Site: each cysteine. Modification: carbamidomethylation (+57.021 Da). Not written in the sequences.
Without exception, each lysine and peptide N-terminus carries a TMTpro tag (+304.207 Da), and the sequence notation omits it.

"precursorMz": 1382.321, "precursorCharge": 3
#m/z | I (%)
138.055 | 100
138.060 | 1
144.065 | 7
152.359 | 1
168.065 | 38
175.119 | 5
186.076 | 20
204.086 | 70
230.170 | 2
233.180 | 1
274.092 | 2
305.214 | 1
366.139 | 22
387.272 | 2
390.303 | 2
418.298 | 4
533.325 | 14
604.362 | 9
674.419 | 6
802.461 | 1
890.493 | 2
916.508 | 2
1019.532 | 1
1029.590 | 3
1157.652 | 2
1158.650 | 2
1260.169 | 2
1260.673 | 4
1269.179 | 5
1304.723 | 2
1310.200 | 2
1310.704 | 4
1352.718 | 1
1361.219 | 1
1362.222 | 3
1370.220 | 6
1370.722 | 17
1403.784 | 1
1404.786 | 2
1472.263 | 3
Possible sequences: none found

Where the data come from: Sample source (organism): Homo sapiens. Digest: trypsin. Run on Orbitrap Exploris 480, fragmented with HCD.